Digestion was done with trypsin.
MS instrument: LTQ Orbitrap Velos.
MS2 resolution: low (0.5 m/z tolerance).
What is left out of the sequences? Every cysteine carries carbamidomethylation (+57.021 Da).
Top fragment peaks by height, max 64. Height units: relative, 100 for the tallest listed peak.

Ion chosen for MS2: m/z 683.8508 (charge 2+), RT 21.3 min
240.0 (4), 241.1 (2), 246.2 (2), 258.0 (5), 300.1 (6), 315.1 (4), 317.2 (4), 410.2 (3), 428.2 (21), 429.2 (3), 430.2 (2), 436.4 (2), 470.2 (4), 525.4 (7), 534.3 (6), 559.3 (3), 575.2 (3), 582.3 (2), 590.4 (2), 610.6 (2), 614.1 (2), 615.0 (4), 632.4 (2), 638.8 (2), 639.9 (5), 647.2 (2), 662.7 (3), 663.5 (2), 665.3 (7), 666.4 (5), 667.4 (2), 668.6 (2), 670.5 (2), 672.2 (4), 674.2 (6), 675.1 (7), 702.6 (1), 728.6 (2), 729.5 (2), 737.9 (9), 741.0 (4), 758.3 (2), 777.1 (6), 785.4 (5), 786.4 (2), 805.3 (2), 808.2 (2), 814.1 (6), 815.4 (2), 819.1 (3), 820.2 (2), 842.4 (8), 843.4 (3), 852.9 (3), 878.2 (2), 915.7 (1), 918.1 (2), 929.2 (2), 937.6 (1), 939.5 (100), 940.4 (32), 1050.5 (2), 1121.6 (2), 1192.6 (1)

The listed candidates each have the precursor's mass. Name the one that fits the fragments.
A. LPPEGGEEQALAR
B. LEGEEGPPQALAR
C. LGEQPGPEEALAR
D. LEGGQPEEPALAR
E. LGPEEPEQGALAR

C, peptide LGEQPGPEEALAR. Count the b and y ions that match: 5 for A, 10 for B, 16 for C, 9 for D and 6 for E.

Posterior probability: 99%
Explained peaks: b3 (300.1), b4-H2O (410.2), b4 (428.2), b4 isotope (429.2), y9++ (470.2), y10++ (534.3), y5 (559.3), b6 (582.3), y7 (785.4), y7 isotope (786.4), y8 (842.4), y8 isotope (843.4), y9 (939.5), y9 isotope (940.4), b12 (1192.6)